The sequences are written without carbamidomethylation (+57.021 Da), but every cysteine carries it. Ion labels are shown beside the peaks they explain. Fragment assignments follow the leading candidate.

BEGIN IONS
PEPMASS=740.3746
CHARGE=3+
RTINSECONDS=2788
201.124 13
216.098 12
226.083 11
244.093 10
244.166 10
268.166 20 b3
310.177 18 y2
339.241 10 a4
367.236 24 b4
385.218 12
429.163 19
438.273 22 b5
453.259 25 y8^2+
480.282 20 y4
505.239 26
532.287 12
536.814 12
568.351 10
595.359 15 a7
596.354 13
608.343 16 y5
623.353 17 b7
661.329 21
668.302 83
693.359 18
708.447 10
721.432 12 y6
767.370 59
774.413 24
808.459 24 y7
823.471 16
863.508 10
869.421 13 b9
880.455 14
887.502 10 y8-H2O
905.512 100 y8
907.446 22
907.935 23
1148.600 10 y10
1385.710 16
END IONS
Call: APVVAANMDTTNEPSLQGLYK, probability 0.99
Modified residues: none | Molecular formula: C96H155N25O33S | Calculated mass: 2218.0940 Da | Error: +3.6 ppm | Intensity explained: 43% | Backbone bonds with an ion: 12 of 20 | Observed mass: 2218.102 Da

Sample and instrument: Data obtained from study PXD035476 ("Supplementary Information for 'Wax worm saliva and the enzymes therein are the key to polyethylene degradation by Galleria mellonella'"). The sample under study is from Galleria mellonella. Peptides were generated by digestion with trypsin. The peptides were measured on Q Exactive HF.